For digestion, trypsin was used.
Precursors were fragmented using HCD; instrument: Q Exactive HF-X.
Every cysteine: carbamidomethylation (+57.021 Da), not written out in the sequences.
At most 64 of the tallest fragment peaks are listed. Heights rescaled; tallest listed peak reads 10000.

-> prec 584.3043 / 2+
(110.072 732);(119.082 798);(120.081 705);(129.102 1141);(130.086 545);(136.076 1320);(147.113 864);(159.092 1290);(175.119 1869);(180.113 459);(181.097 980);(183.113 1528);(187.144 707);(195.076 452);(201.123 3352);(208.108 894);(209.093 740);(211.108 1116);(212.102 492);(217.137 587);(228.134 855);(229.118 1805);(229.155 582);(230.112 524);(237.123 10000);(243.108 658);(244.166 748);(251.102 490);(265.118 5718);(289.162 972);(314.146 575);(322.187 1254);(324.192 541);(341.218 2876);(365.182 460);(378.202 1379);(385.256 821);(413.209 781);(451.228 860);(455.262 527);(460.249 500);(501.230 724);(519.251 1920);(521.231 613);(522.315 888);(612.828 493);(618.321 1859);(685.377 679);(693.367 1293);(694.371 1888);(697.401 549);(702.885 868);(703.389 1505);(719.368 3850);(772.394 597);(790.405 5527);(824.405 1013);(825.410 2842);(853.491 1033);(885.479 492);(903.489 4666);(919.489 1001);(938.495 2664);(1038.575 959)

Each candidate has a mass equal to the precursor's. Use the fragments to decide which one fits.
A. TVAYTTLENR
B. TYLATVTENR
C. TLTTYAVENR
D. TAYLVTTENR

Pick B, TYLATVTENR.

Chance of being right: 0.99
Fragment ions: a_2 = 237.123, b_2 = 265.118, y_7 = 790.405, y_8 = 903.489, y_6 = 719.368, int TV = 201.123, y_4 = 519.251, y_1 = 175.119, y_5 = 618.321, int TV-H2O = 183.113, b_3 = 378.202, Imm-Y = 136.076, y_2 = 289.162, y_7-H2O = 772.394, y_8-H2O = 885.479